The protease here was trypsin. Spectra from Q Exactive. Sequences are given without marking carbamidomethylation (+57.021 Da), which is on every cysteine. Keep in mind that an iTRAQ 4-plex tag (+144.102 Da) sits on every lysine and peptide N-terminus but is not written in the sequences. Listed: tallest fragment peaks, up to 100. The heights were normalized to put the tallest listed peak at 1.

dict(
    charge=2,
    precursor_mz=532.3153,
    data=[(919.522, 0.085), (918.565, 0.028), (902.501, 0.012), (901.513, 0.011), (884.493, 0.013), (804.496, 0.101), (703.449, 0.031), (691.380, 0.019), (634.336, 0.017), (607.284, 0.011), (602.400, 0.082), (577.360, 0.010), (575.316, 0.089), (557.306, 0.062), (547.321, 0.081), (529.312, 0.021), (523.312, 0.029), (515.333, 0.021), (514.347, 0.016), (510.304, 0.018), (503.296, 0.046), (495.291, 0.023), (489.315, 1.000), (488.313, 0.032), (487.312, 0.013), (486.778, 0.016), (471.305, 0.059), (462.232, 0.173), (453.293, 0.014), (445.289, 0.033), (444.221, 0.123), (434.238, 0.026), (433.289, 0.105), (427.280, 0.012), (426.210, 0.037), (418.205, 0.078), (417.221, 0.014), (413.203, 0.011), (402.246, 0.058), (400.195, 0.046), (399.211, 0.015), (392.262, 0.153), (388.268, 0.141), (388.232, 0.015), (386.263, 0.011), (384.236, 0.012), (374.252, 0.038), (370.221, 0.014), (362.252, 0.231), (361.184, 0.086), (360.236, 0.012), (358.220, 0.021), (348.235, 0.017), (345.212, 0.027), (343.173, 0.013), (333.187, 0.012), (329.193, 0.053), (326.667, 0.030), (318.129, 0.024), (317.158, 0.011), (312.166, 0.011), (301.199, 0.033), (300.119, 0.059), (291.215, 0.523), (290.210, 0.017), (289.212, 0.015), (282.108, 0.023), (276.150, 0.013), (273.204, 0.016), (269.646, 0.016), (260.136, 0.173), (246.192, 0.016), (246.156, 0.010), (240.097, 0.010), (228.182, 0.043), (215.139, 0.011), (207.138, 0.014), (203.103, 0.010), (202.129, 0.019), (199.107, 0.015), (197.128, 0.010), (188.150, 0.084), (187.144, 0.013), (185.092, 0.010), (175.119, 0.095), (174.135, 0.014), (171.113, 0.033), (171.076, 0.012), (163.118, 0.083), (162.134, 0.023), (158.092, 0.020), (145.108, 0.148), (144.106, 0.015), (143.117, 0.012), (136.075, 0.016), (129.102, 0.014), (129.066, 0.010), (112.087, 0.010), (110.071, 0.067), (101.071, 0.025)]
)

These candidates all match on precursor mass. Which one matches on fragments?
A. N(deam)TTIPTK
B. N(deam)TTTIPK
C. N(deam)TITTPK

A
For the b and y ions, the match counts are 10 for A, 8 for B and 8 for C.

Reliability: very strong
Ion assignments: y3 at 489.32; y1 at 291.22; b3 at 462.23; b1 at 260.14; y2 at 392.26; intact tag at 145.11; b3-H2O at 444.22; y6 at 804.50; b4 at 575.32; b2 at 361.18; y4 at 602.40; a4 at 547.32; b4-H2O at 557.31; y3-H2O at 471.31; y2-H2O at 374.25; int. PT-CO at 171.11; y5 at 703.45; parent-H2O 2+ at 523.31; a3 at 434.24; y1-H2O at 273.20; int. PT at 199.11; int. TI-CO at 187.14; b2-H2O at 343.17; a2 at 333.19; int. TI at 215.14; int. TT at 203.10; int. TT-H2O at 185.09; int. TI-H2O at 197.13